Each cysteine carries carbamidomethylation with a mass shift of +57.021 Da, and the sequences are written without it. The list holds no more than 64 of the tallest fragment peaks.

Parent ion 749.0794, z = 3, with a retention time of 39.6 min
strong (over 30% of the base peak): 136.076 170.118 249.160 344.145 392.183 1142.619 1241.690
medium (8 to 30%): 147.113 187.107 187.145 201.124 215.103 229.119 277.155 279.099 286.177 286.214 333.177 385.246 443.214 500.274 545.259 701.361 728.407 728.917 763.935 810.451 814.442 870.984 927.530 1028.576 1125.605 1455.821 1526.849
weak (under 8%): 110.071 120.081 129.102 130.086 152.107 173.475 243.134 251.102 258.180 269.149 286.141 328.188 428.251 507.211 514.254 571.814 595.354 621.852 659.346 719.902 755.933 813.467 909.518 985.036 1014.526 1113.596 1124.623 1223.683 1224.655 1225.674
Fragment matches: 147.113 = y1 +K; 333.177 = y3 +GE; 545.259 = y5 +PD; 701.361 = y6 +R; 814.442 = y7 +I; 927.530 = y8 +L; 1028.576 = y9 +T; 1142.619 = y10 +N; 571.814 = y10^2+; 1241.690 = y11 +V; 1455.821 = y12 +K(+86.04); 728.407 = y12^2+; 1526.849 = y13 +A; 763.935 = y13^2+; 813.467 = y14^2+ +V; 870.984 = y15^2+ +D; 985.036 = y17^2+ +DI; 277.155 = b2 +LY; 392.183 = b3 +D; 129.102 = y1-H2O; 130.086 = y1-NH3; 909.518 = y8-H2O; 1223.683 = y11-H2O; 1224.655 = y11-NH3; 719.902 = y12-NH3^2+; 249.160 = a2; 187.107 = internal DV-CO; 201.124 = internal DI-CO; 215.103 = internal DV; 229.119 = internal DI; 251.102 = internal YD-CO; 258.180 = internal AK(+86.04)-CO; 279.099 = internal YD; 286.141 = internal DVA; 286.177 = internal AK(+86.04); 328.188 = internal IDV; 344.145 = internal DID; 385.246 = internal VAK(+86.04); 428.251 = internal K(+86.04)VN; 443.214 = internal DIDV; 500.274 = internal DVAK(+86.04); 507.211 = internal YDID; 136.076 = Y immonium
Shortlist:
1) LYDIDVAK(+86.04)VNTLIRPDGEK [0.90]
Modifications: hydroxyisobutyrylation on K8; Molecular formula: C100H165N25O33; Calculated mass: 2244.2002 Da; From protein: Large ribosomal subunit protein uL23 (Rpl23a, P62751); Residues: 116-134; Protein's organism: Mus musculus; Stretches of unproven order: L1-Y2, P15-D16, G17-E18

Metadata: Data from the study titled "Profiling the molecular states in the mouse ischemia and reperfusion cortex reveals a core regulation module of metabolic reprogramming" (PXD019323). Origin (species): Mus musculus. The digestion used trypsin. Instrument and fragmentation method: Q Exactive Plus, HCD.